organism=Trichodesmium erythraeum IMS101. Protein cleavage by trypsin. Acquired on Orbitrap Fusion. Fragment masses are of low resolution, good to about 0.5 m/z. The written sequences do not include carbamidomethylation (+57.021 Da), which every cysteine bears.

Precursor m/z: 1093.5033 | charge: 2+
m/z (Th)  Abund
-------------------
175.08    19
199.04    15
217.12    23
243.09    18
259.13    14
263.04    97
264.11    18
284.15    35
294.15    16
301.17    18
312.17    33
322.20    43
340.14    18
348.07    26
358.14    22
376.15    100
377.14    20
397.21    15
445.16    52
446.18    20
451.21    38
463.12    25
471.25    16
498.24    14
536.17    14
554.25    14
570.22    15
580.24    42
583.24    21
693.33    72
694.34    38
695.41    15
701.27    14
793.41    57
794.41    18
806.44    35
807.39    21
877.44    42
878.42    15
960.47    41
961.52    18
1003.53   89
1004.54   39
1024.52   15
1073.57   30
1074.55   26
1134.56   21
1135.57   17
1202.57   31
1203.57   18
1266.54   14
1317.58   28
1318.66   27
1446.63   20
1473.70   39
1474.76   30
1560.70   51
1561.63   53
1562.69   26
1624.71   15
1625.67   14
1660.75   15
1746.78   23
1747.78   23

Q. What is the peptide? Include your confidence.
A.
1. M(+15.99)DISVNEDELM(+15.99)AILEEFR | 0.99

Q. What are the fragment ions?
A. 376.15 b(3), 263.04 b(2), 693.33 y(5), 445.16 b(4)-18, 322.20 y(2), 877.44 y(7), 580.24 y(4), 451.21 y(3), 694.34 y(5) isotope, 806.44 y(6), 348.07 a(3), 463.12 b(4), 358.14 b(3)-18, 807.39 y(6) isotope, 446.18 b(4)-18 isotope, 377.14 b(3) isotope, 175.08 y(1), 1624.71 y(13), 878.42 y(7) isotope, 1024.52 y(8), 1625.67 y(13) isotope, 1266.54 y(10)

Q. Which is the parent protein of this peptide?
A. Magnesium-protoporphyrin IX monomethyl ester [oxidative] cyclase (acsF, Q118B4), residues 41 to 58.

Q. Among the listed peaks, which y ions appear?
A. y1, y2, y3, y4, y5, y6, y7, y8, y10 and y13.